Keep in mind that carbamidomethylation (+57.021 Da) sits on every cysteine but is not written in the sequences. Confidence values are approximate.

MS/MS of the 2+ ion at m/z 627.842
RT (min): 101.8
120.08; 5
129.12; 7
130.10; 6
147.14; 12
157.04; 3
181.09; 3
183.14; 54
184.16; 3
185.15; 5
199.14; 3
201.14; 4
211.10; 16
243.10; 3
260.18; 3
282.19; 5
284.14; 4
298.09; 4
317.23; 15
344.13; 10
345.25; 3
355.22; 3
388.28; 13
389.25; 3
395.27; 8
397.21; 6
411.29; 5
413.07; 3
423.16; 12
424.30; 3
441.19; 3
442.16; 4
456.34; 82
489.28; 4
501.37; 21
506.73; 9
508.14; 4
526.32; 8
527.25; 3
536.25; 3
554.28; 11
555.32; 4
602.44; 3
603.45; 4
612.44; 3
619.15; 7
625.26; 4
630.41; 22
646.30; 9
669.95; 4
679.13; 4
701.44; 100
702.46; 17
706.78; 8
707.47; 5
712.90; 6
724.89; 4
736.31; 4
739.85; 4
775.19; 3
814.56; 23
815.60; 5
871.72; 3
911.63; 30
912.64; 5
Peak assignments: y1 (147.14) | y2 (260.18) | y3 (317.23) | y4 (388.28) | y5 (501.37) | y6 (630.41) | y7 (701.44) | y8 (814.56) | y9 (911.63) | y9(2+) (456.34) | y10(2+) (506.73) | b2 (243.10) | b3 (344.13) | b4 (441.19) | b5 (554.28) | b6 (625.26) | y1-H2O (129.12) | y6-H2O (612.44) | b4-H2O (423.16) | b5-H2O (536.25) | b7-H2O (736.31) | a5 (526.32) | y4 M+1 (389.25) | b5 M+1 (555.32) | y7 M+1 (702.46) | y8 M+1 (815.60) | y9 M+1 (912.64)
Possible identities:
* [-17.0265]-QMTPIAEIAGLK, confident, 99%
Modified residues: cyclisation to pyroglutamate on the N-terminus
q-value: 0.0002
Source protein: Phosphoenolpyruvate carboxylase (ppc, A0ABX1UNA7)
Measured neutral mass: 1253.669 Da
Order taken from the database: Q1-M2

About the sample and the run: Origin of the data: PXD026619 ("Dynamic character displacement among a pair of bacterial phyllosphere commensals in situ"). Species in the dataset: Rhizobium sp. Leaf68 and Sphingomonas sp. Leaf257. Protease: trypsin. Recorded with HCD fragmentation (instrument: Orbitrap Fusion). Low-resolution MS/MS; allow 0.5 m/z on fragment masses.